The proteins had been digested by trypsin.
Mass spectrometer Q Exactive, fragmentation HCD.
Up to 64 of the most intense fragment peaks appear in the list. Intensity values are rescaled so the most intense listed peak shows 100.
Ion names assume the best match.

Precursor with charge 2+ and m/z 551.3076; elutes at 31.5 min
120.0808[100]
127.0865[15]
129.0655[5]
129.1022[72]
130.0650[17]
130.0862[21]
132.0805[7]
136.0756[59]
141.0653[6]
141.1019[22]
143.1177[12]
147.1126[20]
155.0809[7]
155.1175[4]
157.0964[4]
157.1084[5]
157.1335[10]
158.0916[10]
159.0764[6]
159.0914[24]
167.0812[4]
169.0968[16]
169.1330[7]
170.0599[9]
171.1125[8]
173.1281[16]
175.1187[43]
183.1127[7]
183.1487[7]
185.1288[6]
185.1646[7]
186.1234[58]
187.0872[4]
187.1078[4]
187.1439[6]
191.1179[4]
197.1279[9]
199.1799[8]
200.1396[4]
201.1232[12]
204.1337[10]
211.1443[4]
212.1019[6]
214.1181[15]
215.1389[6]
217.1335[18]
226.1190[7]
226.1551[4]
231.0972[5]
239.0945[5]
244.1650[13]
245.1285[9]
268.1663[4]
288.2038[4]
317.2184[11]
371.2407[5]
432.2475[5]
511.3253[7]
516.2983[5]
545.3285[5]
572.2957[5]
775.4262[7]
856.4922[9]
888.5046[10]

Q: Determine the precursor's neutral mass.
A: The calculation (m/z − 1.00728) × 2 returns 1100.601 Da.

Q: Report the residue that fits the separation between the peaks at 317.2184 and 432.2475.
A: Gap of 115.0291 observed, consistent with residue mass 115.0269 for aspartate (D).

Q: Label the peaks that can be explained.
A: 147.1126 [y1], 204.1337 [y2], 317.2184 [y3], 432.2475 [y4], 545.3285 [y5], 775.4262 [y7], 888.5046 [y8], 214.1181 [b2], 129.1022 [y1-H2O], 130.0862 [y1-NH3], 187.1078 [y2-NH3], 186.1234 [a2]

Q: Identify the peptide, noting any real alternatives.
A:
- NVLTELDLGK (0.90)

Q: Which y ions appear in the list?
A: y1, y2, y3, y4, y5, y7 and y8.

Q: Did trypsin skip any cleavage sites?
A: No missed cleavages.